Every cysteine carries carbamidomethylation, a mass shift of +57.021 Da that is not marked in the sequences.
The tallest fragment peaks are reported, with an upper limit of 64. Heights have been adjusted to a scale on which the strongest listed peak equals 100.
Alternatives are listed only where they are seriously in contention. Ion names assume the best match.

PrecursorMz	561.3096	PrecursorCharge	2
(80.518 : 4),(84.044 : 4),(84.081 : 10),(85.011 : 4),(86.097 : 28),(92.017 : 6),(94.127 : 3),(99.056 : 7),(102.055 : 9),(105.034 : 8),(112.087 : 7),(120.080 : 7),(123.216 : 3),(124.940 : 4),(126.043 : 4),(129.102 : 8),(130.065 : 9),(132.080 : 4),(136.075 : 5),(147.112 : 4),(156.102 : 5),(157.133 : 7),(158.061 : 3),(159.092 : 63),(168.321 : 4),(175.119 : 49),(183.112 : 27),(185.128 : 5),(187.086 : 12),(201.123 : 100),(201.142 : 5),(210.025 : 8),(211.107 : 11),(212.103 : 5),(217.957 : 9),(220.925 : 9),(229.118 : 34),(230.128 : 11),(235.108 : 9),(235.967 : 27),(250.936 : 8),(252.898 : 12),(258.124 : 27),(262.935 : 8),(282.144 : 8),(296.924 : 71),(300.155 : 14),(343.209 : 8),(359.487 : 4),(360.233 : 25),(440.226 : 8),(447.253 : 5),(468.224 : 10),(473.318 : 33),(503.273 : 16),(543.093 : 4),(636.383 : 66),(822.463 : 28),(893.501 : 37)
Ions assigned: 175.119 = y1 +R; 360.233 = y3 +GK; 473.318 = y4 +L; 636.383 = y5 +Y; 822.463 = y6 +W; 893.501 = y7 +A; 447.253 = y7^2+; 229.118 = b2 +EV; 300.155 = b3 +A; 343.209 = y3-NH3; 211.107 = b2-H2O; 282.144 = b3-H2O; 468.224 = b4-H2O; 102.055 = a1; 201.123 = a2; 230.128 = internal AW-CO; 258.124 = internal AW; 84.044 = imm(E-H2O); 84.081 = imm(K-NH3); 86.097 = imm(L/I); 112.087 = imm(R-NH3); 136.075 = imm(Y); 159.092 = imm(W)
Likeliest peptide: EVAWYLGKR (prob. 0.99)
Precursor error: +1.5 ppm
Protein match: Uncharacterized protein (CHLRE_10g459250v5, A8I0Y2)
Protein positions: 41-49

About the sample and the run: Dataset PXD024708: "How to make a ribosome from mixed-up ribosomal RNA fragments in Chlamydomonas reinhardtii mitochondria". Sample from Chlamydomonas reinhardtii. Proteins were proteolysed with trypsin. Data acquired on Q Exactive.